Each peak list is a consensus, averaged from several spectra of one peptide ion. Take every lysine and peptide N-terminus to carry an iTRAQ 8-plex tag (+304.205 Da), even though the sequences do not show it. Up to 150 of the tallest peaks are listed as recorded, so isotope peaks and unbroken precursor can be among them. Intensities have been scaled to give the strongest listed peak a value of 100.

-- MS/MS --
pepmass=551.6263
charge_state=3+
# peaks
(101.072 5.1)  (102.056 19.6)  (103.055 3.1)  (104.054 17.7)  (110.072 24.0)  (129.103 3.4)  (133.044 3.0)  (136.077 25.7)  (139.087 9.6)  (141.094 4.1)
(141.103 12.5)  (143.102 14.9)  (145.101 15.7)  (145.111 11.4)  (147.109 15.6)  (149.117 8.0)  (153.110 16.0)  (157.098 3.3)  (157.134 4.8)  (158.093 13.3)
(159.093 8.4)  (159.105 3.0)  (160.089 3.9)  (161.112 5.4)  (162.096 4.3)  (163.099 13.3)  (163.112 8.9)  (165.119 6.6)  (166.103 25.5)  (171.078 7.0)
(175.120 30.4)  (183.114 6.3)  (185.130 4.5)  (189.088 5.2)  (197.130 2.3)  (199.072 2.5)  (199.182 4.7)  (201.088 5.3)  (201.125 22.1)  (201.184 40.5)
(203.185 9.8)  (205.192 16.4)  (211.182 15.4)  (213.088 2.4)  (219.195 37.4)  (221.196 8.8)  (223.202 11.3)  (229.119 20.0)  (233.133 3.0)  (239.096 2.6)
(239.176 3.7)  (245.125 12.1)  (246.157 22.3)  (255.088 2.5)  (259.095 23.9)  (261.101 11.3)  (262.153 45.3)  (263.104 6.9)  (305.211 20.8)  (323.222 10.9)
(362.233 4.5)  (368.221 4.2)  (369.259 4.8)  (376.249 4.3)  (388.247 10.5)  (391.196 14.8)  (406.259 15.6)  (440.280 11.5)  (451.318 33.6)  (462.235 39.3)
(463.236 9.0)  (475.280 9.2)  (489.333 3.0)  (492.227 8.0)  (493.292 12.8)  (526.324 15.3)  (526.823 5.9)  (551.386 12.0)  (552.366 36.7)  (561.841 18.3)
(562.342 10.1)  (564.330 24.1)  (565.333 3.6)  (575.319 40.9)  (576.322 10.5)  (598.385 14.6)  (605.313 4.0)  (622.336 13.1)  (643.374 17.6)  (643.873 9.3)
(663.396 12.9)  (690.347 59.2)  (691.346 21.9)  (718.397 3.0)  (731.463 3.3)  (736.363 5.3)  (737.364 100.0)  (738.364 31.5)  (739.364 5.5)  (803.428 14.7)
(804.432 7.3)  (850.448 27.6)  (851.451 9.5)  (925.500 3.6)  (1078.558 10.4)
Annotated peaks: 737.36 is b4 | 690.35 is y6 | 262.15 is y2 | 575.32 is y5 | 462.24 is y4 | 738.36 is b4 13C | 175.12 is y1 | 850.45 is b5 | 691.35 is y6 13C | 305.21 is cleaved tag | 102.06 is immonium E | 406.26 is b1 | 391.20 is y3 | 803.43 is y7 | 158.09 is y1-NH3 | 622.34 is b3 | 493.29 is b2 | 245.13 is y2-NH3 | 576.32 is y5 13C | 1078.56 is b7 | 851.45 is b5 13C | 475.28 is b2-H2O | 463.24 is y4 13C | 804.43 is y7 13C | 739.36 is b4 13C2
Peptide matches:
- TSEDLLDLAESR (0.99)
Modifications: only the fixed ones; Elemental formula: C62[13C]7H117N18[15N]O27; Cleavages seen: 11 of 11; Source protein: Replicative DNA helicase DnaB (dnaB, P0ACB0); Residues: 153-164; Species: Escherichia coli; Stretches of unproven order: none

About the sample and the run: The sample analysed here came from Escherichia coli. Fragmentation type: HCD.